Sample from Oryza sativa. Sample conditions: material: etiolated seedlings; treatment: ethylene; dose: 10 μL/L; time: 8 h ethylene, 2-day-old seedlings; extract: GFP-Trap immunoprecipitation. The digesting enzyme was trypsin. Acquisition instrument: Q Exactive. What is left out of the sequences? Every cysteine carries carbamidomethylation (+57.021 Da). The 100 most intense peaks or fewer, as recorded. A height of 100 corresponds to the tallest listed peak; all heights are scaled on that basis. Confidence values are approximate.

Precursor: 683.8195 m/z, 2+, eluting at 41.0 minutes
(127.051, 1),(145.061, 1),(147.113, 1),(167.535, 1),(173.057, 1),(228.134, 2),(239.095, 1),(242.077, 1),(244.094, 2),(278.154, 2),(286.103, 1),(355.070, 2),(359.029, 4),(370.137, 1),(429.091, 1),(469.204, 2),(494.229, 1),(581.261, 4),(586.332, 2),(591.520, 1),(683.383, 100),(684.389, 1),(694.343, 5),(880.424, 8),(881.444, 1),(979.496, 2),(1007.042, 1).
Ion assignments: y1 (147.113); y2 (278.154); y4 (494.229); y5 (581.261); y6 (694.343); y7 (880.424); y8 (979.496); b2 (145.061); b2-H2O (127.051); b3-H2O (242.077); b5-H2O (370.137); b6-H2O (469.204); internal DG (173.057); internal GAV (228.134); internal DGA (244.094)
Peptide call: GSDGAVWISSEMK
Probability correct: 99%
Other candidates: none found
Chemical formula: C58H91N15O21S
Calculated mass: 1365.6235 Da
Precursor error: +0.7 ppm
Explained intensity: 23%
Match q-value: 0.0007
Order not fixed by the main ion series: G1-S2, D3-A5, S10-E11